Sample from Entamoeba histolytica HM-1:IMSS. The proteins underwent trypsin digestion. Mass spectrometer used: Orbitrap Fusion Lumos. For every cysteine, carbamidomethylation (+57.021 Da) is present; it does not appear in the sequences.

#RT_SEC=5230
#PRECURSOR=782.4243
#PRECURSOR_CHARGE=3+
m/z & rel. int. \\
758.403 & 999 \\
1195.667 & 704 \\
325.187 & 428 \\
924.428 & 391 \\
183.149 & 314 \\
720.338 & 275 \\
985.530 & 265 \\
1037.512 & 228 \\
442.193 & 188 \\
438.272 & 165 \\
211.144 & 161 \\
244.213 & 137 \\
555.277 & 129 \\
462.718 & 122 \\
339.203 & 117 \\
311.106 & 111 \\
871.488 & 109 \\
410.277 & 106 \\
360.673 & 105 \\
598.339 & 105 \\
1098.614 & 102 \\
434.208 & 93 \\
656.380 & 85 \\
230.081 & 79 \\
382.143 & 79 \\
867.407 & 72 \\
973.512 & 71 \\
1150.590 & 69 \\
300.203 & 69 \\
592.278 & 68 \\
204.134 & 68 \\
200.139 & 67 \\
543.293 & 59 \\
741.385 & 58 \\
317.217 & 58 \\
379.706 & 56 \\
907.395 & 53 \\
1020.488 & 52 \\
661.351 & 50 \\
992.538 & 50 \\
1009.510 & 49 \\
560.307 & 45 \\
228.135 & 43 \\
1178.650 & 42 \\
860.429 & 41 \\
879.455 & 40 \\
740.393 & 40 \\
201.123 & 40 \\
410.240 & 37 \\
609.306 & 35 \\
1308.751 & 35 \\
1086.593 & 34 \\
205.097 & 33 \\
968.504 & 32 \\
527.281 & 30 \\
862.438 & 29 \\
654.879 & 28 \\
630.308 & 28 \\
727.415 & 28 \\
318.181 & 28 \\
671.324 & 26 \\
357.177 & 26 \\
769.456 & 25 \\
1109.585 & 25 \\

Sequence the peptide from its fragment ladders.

For precursor m/z 782.4243 and charge 3+: neutral mass 2344.251 Da.

y ions: C-terminus first, starting mass water plus a proton (19.018):
y2 204.134: +185.116 = a mass that would fit G + K
y3 317.217: +113.083 = L/I
y5 560.307: +243.090 = a mass that would fit D + Q, or E + N, or G + W
y6 661.351: +101.044 = T
y7 758.403: +97.052 = P
y8 871.488: +113.085 = L/I
y9 985.530: +114.042 = N
y10 1098.614: +113.084 = L/I
y11 1195.667: +97.053 = P
y12 1308.751: +113.084 = L/I
MH+ minus the last y ion: 1036.51 = residues not identified by this step

b-ion ladder, read starting at the N-terminus, from a single proton (1.007):
b2 311.106: +310.099 = a mass that would fit M(+15.99) + Y
b3 382.143: +71.037 = A
b5 592.278: +210.135 = a mass that would fit L/I + P
b6 720.338: +128.060 = Q
b7 867.407: +147.069 = F
b8 924.428: +57.021 = G
b9 1037.512: +113.084 = L/I
b10 1150.590: +113.078 = L/I

The steps fix (310.099 Da)A(210.135 Da)QFGLLPLNLPT(243.090 Da)L(185.116 Da), where a mass stands for residues that they leave open. Any L could be I.

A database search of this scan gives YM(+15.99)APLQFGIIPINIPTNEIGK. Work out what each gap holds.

YM(+15.99) accounts for the 310.099 gap (calc. 310.099).
PL accounts for the 210.135 gap (calc. 210.137).
NE accounts for the 243.090 gap (calc. 243.086).
GK accounts for the 185.116 gap (calc. 185.116).
Peptide mass: 2344.250 Da (calculated).

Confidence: firm
Marked peaks:
204.13  y2
317.22  y3
560.31  y5
661.35  y6
758.40  y7
379.71  y7 2+
871.49  y8
985.53  y9
1098.61  y10
1195.67  y11
598.34  y11 2+
1308.75  y12
654.88  y12 2+
311.11  b2
382.14  b3
592.28  b5
720.34  b6
867.41  b7
924.43  b8
1037.51  b9
1150.59  b10
740.39  y7-H2O
968.50  y9-NH3
1178.65  y11-NH3
860.43  b8-CH4SO
907.40  b8-NH3
973.51  b9-CH4SO
1020.49  b9-NH3
1086.59  b10-CH4SO
1009.51  a9
183.15  internal PL-CO
200.14  internal IN-CO
205.10  internal FG
211.14  internal PL
228.14  internal IN
318.18  internal FGI
325.19  internal PIN
339.20  internal PLQ
357.18  internal NEI
410.24  internal APLQ
438.27  internal IPIN
442.19  internal PTNE
543.29  internal PLQFG
555.28  internal PTNEI
656.38  internal PLQFGI